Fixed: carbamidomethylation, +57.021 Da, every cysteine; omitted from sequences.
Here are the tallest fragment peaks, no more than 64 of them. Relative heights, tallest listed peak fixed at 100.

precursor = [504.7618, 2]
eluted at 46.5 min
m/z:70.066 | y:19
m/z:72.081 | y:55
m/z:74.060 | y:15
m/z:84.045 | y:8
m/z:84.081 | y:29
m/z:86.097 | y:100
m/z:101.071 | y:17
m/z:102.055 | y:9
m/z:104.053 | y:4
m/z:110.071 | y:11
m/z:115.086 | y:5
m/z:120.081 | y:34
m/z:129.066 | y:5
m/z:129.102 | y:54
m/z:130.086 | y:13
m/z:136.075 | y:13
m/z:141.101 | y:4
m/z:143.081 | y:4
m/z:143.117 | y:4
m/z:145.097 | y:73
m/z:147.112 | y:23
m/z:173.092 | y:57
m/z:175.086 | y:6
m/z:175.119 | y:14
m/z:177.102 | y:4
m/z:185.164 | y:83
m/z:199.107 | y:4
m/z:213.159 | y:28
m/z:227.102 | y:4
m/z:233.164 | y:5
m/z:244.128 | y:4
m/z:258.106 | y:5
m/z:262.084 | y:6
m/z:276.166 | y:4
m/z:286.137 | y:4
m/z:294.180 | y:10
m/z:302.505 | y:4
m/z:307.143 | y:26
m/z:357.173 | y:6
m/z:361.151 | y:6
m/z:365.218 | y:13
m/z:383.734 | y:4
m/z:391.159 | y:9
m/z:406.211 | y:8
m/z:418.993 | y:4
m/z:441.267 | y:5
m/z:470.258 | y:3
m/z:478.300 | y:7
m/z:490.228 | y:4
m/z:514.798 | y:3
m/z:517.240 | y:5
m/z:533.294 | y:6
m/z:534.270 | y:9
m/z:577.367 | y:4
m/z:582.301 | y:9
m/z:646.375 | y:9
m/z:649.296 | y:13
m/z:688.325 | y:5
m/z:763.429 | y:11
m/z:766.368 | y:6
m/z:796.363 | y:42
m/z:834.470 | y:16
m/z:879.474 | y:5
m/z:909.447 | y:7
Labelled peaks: 147.112 = y1 | 307.143 = y2 | 406.211 = y3 | 534.270 = y4 | 649.296 = y5 | 796.363 = y6 | 909.447 = y7 | 213.159 = b2 | 129.102 = y1-H2O | 130.086 = y1-NH3 | 517.240 = y4-NH3 | 185.164 = a2 | 391.159 = internal-FDQ | 490.228 = internal-FDQV | 72.081 = immonium V | 84.045 = immonium Q-NH3 | 84.081 = immonium K-NH3 | 86.097 = immonium L/I | 101.071 = immonium Q | 120.081 = immonium F
Sequence: VLFDQVCK
Est. probability: 0.99
Competing matches: -
Modified residues: only the fixed ones; Calculated mass: 1007.5110 Da; Precursor error: -1.9 ppm; Share of listed intensity explained: 57%; Cleavages seen: 7 of 7; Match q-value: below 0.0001; Residues whose order the peaks leave open: none
Likely co-fragmented peptide: TAAGEVIAFK/2 at m/z 503.78, with 173.092 = b2 | 244.128 = b3 | 294.180 = y2 | 365.218 = y3 | 478.300 = y4 | 577.367 = y5 | 763.429 = y7 | 834.470 = y8

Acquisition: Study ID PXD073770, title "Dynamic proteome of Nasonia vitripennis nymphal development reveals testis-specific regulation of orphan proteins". The analysed material came from Nasonia vitripennis. Peptides were produced with trypsin as the protease. The mass spectrometer used for acquisition was Q Exactive HF.